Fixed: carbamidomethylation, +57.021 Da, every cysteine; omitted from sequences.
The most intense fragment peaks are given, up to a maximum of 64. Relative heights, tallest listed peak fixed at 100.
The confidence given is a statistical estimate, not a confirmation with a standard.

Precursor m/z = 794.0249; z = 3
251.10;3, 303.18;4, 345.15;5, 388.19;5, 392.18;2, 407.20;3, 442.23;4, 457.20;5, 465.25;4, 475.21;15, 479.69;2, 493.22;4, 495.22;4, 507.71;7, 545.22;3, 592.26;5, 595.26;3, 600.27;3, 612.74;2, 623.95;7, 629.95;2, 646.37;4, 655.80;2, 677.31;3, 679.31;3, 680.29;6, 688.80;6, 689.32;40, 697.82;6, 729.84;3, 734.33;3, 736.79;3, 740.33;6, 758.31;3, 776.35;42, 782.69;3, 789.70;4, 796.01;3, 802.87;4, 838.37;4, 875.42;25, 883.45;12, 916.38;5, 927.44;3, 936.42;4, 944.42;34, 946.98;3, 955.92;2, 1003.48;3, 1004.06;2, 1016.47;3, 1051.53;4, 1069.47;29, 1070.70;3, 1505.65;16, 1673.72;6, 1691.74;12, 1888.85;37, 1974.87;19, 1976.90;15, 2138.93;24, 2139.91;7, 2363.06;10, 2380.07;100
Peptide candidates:
1) ELYSPSGERDDAGQVSPSSDQR 0.99
PTMs: none | Elemental formula: C96H150N30O41 | Calculated mass: 2379.0575 Da | Mass error: -1.9 ppm | Share of listed intensity explained: 61% | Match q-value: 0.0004 | Taxon: Mus musculus
Peak annotations:
303.18	y2 +QR
592.26	y5 +SSD
689.32	y6 +P
776.35	y7 +S
875.42	y8 +V
1003.48	y9 +Q
944.42	y18^2+
1974.87	y19 +S
1069.47	y20^2+ +Y
493.22	b4
677.31	b6 +PS
734.33	b7 +G
1505.65	b14
802.87	b15^2+ +V
1691.74	b16 +S
388.19	b3-18
475.21	b4-18
680.29	b13-18^2+
1673.72	b16-18
2380.07	precursor

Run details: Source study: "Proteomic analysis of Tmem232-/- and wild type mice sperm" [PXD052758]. The specimen is from Mus musculus. The sample: material: sperm from caudal epididymis; time: 8 weeks old; multiplexed genotypes: Tmem232 knockout and wild type. The proteins were cleaved with trypsin. Acquired on timsTOF Pro. Fragment peaks have been charge-reduced to 1+ wherever their charge could be determined.